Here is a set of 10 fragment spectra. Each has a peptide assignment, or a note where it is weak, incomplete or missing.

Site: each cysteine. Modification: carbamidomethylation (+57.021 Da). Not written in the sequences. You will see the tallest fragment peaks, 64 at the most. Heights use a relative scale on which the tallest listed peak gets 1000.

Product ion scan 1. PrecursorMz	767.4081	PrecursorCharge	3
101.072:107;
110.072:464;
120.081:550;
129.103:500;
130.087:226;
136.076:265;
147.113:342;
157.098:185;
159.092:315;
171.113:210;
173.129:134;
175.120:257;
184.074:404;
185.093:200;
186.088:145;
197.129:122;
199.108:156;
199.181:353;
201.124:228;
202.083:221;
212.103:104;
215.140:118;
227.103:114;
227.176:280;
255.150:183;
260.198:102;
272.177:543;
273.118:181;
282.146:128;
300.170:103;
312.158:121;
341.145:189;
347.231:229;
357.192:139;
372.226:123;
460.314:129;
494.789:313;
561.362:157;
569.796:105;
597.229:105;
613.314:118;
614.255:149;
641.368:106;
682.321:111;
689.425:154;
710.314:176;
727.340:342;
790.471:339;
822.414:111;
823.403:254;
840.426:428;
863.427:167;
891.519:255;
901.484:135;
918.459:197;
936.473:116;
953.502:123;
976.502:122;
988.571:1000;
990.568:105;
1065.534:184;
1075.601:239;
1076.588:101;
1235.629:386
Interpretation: SPENWLLLSNASPTTQTLSLK
Confidence: near certain
Other candidates: none in contention
Bond coverage: 15 of 20
Observed mass: 2299.202 Da
Peak identities:
147.113 → y1
260.198 → y2
347.231 → y3
460.314 → y4
561.362 → y5
689.425 → y6
790.471 → y7
891.519 → y8
988.571 → y9
494.789 → y9++
1075.601 → y10
185.093 → b2
614.255 → b5
727.340 → b6
840.426 → b7
953.502 → b8
129.103 → y1-H2O
130.087 → y1-NH3
272.177 → y5-H2O++
597.229 → b5-NH3
710.314 → b6-NH3
822.414 → b7-H2O
823.403 → b7-NH3
157.098 → a2
171.113 → internal PT-CO
173.129 → internal LS-CO
184.074 → internal SN-H2O
186.088 → internal NA
197.129 → internal TL-H2O
199.108 → internal PT
199.181 → internal LL-CO
201.124 → internal LS
202.083 → internal SN
215.140 → internal TL
227.103 → internal PE
227.176 → internal LL
273.118 → internal SNA
300.170 → internal WL
341.145 → internal PEN
101.072 → imm. Q
159.092 → imm. W

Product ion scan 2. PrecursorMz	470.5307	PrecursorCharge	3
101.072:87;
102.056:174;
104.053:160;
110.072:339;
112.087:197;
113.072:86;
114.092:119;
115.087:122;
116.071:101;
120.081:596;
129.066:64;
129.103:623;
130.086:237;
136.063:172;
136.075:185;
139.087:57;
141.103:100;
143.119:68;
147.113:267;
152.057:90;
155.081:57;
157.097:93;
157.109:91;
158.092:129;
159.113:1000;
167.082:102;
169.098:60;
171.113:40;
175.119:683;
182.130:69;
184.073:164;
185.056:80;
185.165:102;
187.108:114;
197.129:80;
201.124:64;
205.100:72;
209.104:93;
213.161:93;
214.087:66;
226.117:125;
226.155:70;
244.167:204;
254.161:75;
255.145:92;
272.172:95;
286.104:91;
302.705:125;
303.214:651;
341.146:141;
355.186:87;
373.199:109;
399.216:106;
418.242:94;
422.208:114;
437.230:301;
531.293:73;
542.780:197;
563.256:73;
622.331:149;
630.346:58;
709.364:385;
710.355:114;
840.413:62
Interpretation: SVS(+79.97)DTMSGFDKR
Confidence: likely
Other candidates: SVSDT(+79.97)MSGFDKR - long shot; S(+79.97)VSDTMSGFDKR - long shot
Observed mass: 1408.570 Da
Peak identities, assuming the first:
175.119 → y1
303.214 → y2
418.242 → y3
622.331 → y5
709.364 → y6
355.186 → y6++
187.108 → b2
157.109 → y1-H2O
158.092 → y1-NH3
563.256 → y10-H3PO4++
169.098 → b2-H2O
159.113 → a2
104.053 → imm. M
112.087 → imm. R-NH3
120.081 → imm. F

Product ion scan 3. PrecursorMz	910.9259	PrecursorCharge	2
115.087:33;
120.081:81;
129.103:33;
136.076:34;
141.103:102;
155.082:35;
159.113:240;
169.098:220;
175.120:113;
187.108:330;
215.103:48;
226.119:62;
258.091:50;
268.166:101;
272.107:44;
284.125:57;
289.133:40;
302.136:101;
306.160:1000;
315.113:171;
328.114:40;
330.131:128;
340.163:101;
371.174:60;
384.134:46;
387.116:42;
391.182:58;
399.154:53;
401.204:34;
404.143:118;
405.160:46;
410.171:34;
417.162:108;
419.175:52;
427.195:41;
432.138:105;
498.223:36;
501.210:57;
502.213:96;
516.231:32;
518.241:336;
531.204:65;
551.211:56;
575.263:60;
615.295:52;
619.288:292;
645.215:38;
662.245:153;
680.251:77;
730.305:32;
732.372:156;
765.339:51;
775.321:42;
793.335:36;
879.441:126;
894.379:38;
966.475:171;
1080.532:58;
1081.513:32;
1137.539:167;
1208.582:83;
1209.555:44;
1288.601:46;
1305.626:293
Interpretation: VSVDDPAGNSFITPDMR
Confidence: near certain
Other candidates: none in contention
Bond coverage: 12 of 16
Observed mass: 1819.837 Da
Peak identities:
175.120 → y1
306.160 → y2
518.241 → y4
619.288 → y5
732.372 → y6
879.441 → y7
966.475 → y8
1137.539 → y10
1208.582 → y11
1305.626 → y12
187.108 → b2
401.204 → b4
516.231 → b5
289.133 → y2-NH3
501.210 → y4-NH3
1288.601 → y12-NH3
169.098 → b2-H2O
268.166 → b3-H2O
498.223 → b5-H2O
159.113 → a2
215.103 → internal VD
226.119 → internal PAG
284.125 → internal DPA
302.136 → internal SVD
328.114 → internal DDP
330.131 → internal VDD
340.163 → internal PAGN
399.154 → internal DDPA
417.162 → internal SVDD
427.195 → internal PAGNS
120.081 → imm. F

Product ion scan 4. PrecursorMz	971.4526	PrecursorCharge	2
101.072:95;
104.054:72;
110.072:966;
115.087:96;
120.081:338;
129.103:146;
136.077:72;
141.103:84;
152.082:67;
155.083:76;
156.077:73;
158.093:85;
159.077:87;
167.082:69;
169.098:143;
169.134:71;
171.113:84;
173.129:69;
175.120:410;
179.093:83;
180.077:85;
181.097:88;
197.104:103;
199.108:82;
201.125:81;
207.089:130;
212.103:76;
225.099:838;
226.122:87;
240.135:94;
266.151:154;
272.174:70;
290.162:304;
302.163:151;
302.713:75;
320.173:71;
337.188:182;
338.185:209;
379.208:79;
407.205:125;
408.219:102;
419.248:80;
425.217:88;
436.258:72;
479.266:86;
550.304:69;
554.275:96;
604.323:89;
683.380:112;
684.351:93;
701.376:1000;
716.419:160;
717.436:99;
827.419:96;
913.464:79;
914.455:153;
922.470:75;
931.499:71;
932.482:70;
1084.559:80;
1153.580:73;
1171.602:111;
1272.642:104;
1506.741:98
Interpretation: HSISFTSGLSGS(+79.97)PPGAGFR
Confidence: very likely
Other candidates: HSISFTSGLS(+79.97)GSPPGAGFR - long shot
Bond coverage: 7 of 18
Observed mass: 1940.891 Da
Peak identities, assuming the first:
175.120 → y1
379.208 → y3
604.323 → y6
701.376 → y7
225.099 → b2
338.185 → b3
425.217 → b4
158.093 → y1-NH3
684.351 → y7-NH3
827.419 → y9-H3PO4
914.455 → y10-H3PO4
1084.559 → y12-H3PO4
1272.642 → y14-H3PO4
1506.741 → y16-H3PO4
207.089 → b2-H2O
320.173 → b3-H2O
407.205 → b4-H2O
554.275 → b5-H2O
197.104 → a2
922.470 → prec-H3PO4++
155.083 → internal PG
171.113 → internal GL
173.129 → internal SI-CO
201.125 → internal SI
226.122 → internal PGA
110.072 → imm. H
120.081 → imm. F

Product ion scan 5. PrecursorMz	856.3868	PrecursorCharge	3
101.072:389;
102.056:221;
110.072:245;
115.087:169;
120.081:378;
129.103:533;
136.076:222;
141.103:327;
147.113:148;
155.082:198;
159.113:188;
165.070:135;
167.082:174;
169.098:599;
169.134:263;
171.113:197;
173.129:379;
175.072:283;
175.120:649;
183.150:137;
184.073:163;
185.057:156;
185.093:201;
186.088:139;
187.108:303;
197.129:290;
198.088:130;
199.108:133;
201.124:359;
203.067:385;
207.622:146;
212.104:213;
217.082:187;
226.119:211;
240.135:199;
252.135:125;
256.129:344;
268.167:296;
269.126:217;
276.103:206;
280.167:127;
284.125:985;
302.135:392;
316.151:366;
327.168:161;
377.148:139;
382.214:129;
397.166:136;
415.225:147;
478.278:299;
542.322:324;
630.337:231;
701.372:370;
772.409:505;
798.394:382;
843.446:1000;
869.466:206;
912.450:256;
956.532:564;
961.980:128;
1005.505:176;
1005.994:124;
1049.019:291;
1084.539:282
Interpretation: DSVASSVLDTLQEEGS(+79.97)PTEPNRR
Confidence: likely
Other candidates: DSVASSVLDT(+79.97)LQEEGSPTEPNRR - long shot
Observed mass: 2566.139 Da
Peak identities, assuming the first:
175.120 → y1
542.322 → y4
772.409 → y6
869.466 → y7
203.067 → b2
302.135 → b3
798.394 → y14-H3PO4++
912.450 → y16-H3PO4++
961.980 → y17-H3PO4++
1005.505 → y18-H3PO4++
1049.019 → y19-H3PO4++
1084.539 → y20-H3PO4++
185.057 → b2-H2O
284.125 → b3-H2O
175.072 → a2
101.072 → imm. Q
102.056 → imm. E

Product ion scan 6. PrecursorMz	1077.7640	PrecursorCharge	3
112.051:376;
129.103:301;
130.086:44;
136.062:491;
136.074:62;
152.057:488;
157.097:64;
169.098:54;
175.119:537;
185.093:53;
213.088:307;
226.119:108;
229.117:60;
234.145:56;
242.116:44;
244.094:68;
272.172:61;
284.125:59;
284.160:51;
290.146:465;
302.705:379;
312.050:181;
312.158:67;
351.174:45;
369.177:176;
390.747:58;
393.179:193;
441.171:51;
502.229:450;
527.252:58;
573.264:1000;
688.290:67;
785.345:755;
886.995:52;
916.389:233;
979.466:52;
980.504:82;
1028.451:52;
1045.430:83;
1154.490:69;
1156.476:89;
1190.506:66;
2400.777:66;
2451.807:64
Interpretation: EDS(+79.97)TATGSKETTPDVGSANEEEMPDAPDDR
Confidence: long shot
Other candidates: EDST(+79.97)ATGSKETTPDVGSANEEEMPDAPDDR - long shot; EDSTATGSKETT(+79.97)PDVGSANEEEMPDAPDDR - long shot; EDSTAT(+79.97)GSKETTPDVGSANEEEMPDAPDDR - long shot
Observed mass: 3230.270 Da
Peak identities, assuming the first:
175.119 → y1
290.146 → y2
502.229 → y4
573.264 → y5
688.290 → y6
785.345 → y7
393.179 → y7++
916.389 → y8
1045.430 → y9
1156.476 → y10-H2O
1190.506 → b12-H3PO4
129.103 → internal VG-CO
157.097 → internal VG
169.098 → internal AP
185.093 → internal PD-CO
213.088 → internal PD
244.094 → internal NE
284.125 → internal PDA
312.158 → internal PDV
369.177 → internal PDVG

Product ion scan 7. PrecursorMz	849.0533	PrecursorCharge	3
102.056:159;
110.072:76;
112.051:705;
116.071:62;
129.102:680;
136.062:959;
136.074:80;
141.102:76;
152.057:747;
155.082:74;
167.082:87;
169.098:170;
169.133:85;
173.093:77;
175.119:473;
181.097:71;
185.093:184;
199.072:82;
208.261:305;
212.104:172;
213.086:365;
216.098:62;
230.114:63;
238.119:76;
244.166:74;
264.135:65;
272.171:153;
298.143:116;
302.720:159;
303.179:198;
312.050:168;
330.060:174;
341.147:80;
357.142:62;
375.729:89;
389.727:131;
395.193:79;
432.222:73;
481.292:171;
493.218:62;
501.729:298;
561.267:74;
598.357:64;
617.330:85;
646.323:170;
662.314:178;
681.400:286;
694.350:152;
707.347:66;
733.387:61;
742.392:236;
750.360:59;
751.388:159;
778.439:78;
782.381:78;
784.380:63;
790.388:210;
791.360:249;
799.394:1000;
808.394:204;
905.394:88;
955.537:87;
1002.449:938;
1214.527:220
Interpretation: KVIADAT(+79.97)PPAESAPDPNETEEQR
Confidence: very likely
Other candidates: none in contention
Bond coverage: 10 of 22
Observed mass: 2544.138 Da
Peak identities:
175.119 → y1
303.179 → y2
432.222 → y3
561.267 → y4
662.314 → y5
791.360 → y6
905.394 → y7
1002.449 → y8
501.729 → y8++
1214.527 → y10
598.357 → b6
493.218 → y8-NH3++
681.400 → b7-H3PO4
778.439 → b8-H3PO4
389.727 → b8-H3PO4++
617.330 → b13-H3PO4++
298.143 → internal PAE
341.147 → internal PNE
395.193 → internal PPAE
102.056 → imm. E

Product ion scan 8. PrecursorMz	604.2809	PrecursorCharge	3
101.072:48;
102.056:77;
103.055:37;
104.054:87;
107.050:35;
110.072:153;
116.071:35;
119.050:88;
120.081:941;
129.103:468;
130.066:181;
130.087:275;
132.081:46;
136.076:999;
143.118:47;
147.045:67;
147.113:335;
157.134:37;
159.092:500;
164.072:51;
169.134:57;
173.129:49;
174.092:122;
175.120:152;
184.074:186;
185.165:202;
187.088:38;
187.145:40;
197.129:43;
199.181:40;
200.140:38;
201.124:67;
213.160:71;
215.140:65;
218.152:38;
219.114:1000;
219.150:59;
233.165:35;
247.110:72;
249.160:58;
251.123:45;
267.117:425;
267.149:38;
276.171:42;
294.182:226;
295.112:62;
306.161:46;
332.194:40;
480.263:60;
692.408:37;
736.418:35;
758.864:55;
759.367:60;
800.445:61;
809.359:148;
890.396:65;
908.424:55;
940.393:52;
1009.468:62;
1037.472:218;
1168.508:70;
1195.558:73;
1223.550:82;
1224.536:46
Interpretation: YMFFNREDVEWFK
Confidence: very likely
Other candidates: none in contention
Bond coverage: 4 of 12
Observed mass: 1809.821 Da
Peak identities:
147.113 → y1
294.182 → y2
480.263 → y3
758.864 → y11++
295.112 → b2
129.103 → y1-H2O
130.087 → y1-NH3
276.171 → y2-H2O
267.117 → a2
102.056 → imm. E
104.054 → imm. M
120.081 → imm. F
136.076 → imm. Y
159.092 → imm. W
759.367 → y11++ M+1

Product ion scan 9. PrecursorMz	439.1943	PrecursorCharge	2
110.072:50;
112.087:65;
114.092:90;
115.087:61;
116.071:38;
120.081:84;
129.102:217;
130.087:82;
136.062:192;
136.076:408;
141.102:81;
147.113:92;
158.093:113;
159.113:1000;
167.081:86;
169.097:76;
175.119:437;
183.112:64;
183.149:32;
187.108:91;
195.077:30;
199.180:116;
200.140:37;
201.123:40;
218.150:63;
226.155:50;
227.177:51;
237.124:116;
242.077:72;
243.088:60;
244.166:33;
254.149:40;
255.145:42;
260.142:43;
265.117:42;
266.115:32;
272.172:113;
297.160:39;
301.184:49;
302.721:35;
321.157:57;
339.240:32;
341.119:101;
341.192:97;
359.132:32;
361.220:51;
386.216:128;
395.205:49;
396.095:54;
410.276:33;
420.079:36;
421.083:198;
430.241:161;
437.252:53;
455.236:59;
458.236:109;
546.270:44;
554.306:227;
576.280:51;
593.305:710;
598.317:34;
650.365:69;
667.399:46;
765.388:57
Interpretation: SVYS(+79.97)SVR
Confidence: very likely
Other candidates: none in contention
Bond coverage: 3 of 6
Observed mass: 876.374 Da
Peak identities:
175.119 → y1
361.220 → y3
187.108 → b2
158.093 → y1-NH3
430.241 → y4-H3PO4
593.305 → y5-H3PO4
297.160 → y5-H3PO4++
169.097 → b2-H2O
159.113 → a2
112.087 → imm. R-NH3
136.076 → imm. Y

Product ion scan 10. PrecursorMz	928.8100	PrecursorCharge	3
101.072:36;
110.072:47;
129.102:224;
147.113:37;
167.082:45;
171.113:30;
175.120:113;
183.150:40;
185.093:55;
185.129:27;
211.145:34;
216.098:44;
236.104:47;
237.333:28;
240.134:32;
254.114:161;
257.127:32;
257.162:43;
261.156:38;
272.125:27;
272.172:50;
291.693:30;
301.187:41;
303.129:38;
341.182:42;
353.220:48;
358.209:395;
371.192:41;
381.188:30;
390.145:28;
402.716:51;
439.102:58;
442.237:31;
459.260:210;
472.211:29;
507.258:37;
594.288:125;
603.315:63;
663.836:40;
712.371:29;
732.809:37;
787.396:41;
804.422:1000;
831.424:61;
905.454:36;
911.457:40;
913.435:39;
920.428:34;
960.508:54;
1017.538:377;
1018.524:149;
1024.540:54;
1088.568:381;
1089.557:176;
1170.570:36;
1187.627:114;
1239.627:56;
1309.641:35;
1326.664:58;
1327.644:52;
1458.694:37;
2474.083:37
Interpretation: KPLAQQQETSQSPSSVAGGVPLSGTSSR
Confidence: very likely
Other candidates: none in contention
Bond coverage: 12 of 27
Observed mass: 2783.408 Da
Peak identities:
175.120 → y1
507.258 → y5
594.288 → y6
804.422 → y8
402.716 → y8++
960.508 → y10
1017.538 → y11
1088.568 → y12
1187.627 → y13
1024.540 → b9
1239.627 → b11
1326.664 → b12
663.836 → b12++
712.371 → b13++
787.396 → y8-NH3
261.156 → b5-NH3++
1309.641 → b12-NH3
167.082 → internal SP-H2O
171.113 → internal VA
183.150 → internal PL-CO
185.093 → internal SP
185.129 → internal LA
211.145 → internal PL
216.098 → internal SQ
254.114 → internal SPS-H2O
257.127 → internal QQ
272.125 → internal SPS
303.129 → internal SQS
371.192 → internal PSSV
101.072 → imm. Q

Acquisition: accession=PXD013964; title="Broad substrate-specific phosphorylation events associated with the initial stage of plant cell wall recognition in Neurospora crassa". Sampled organism(s): Neurospora crassa. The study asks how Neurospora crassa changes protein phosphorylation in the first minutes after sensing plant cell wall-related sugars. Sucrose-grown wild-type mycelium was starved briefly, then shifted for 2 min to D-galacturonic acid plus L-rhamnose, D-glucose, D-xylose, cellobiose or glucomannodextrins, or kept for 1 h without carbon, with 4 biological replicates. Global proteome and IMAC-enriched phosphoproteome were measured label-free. The proteins underwent trypsin digestion. The measurements were made on Q Exactive.